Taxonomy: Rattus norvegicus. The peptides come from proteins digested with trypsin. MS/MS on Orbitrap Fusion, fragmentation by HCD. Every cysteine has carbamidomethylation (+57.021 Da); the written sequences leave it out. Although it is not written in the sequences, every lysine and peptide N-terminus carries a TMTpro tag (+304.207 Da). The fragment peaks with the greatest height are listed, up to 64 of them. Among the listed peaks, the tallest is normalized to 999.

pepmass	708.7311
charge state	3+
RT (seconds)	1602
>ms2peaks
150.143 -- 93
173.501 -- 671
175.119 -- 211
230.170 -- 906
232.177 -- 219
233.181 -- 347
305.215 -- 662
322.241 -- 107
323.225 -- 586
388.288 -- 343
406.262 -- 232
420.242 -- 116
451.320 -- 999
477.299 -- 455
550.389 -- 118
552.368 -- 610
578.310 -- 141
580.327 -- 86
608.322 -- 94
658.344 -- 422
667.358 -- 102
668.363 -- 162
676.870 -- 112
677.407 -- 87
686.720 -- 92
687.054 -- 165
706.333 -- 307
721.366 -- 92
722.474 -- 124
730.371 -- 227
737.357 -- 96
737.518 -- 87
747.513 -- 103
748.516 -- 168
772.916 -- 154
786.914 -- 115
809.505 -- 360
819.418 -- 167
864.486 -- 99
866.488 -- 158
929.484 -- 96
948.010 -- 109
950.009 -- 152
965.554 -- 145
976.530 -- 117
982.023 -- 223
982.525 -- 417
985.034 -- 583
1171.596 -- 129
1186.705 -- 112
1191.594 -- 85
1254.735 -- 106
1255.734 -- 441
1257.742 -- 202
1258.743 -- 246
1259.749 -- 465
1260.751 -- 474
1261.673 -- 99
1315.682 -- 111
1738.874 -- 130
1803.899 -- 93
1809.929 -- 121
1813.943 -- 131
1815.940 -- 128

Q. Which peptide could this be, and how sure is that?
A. KTDSCDSGITK (0.99)

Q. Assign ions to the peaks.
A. y1 (451.320), intact tag (305.215), y2 (552.368), b3^2+ (477.299), b6^2+ (658.344), y5 (809.505), b8^2+ (730.371), y8 (1171.596), y4 (722.474), b9^2+ (786.914), b6 (1315.682), b8-H2O^2+ (721.366), b1 (737.518)